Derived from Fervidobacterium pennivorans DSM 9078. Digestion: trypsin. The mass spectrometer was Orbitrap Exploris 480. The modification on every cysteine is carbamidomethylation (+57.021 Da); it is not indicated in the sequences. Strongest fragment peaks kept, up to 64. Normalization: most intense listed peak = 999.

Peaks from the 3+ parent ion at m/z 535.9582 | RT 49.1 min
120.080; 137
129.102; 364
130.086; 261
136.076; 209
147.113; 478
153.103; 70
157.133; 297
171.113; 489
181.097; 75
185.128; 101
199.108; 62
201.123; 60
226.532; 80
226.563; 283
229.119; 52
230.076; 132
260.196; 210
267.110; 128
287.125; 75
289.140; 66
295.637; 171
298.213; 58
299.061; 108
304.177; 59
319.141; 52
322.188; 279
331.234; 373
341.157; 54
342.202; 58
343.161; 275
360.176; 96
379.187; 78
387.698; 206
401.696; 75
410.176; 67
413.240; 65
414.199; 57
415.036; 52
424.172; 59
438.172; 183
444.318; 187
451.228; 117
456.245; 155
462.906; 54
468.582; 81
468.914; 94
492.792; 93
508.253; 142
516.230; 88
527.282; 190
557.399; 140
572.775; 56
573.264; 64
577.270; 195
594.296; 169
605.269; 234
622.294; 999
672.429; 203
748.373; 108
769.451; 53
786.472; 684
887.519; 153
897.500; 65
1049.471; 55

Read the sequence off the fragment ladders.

The precursor sits at m/z 535.9582 with charge 3+, so the neutral mass is 1604.853 Da.

The y ladder begins at 19.018 (water plus a proton) and is read from the C-terminus:
y1 147.113: +128.095 = K
y2 260.196: +113.083 = L/I
y3 331.234: +71.038 = A
y4 444.318: +113.084 = L/I
y5 557.399: +113.081 = L/I
y6 672.429: +115.030 = D
y7 786.472: +114.043 = N
y8 887.519: +101.047 = T
Last y ion to whole peptide (MH+): 718.34 = a gap (residues unknown)

b ladder, starting at 1.007 for a proton, read from the N-terminus:
b2 185.128: +184.121 = a gap, perhaps A + L/I
b3 322.188: +137.060 = H
b4 451.228: +129.040 = E
b5 508.253: +57.025 = G
b6 622.294: +114.041 = N
b? 1049.471: +427.177 = a gap (residues unknown)

From b 622.294, y 887.519 and the neutral mass: 97.05 = P

What the steps support is {184.121}HEGNPTNDLLALK; they leave the rest open. Any L could be I.

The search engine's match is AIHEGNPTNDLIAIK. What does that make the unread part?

- AI: calculated 184.121, observed 184.121
Whole peptide: calculated 1604.852 Da, measured 1604.853.

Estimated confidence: confident, 99%
Annotated peaks: y1+ (147.11); y2+ (260.20); y3+ (331.23); y4+ (444.32); y5+ (557.40); y6+ (672.43); y7+ (786.47); y8+ (887.52); y9++ (492.79); b2+ (185.13); b3+ (322.19); b4+ (451.23); b5+ (508.25); b6+ (622.29); b7++ (360.18); b10+ (1049.47); y1-H2O+ (129.10); y1-NH3+ (130.09); y7-NH3+ (769.45); b3-H2O+ (304.18); b6-NH3+ (605.27); b8-H2O++ (401.70); b10-H2O++ (516.23); b11-H2O++ (572.78); b11-NH3++ (573.26); a2+ (157.13); a6+ (594.30); int. PT-CO (171.11); int. PT-H2O (181.10); int. PT (199.11); int. DL-CO (201.12); int. DL (229.12); int. ND (230.08); int. HE (267.11); int. LIA (298.21); int. DLI (342.20); int. NDL (343.16); int. DLIA (413.24); int. HEGN (438.17); int. NDLI (456.25)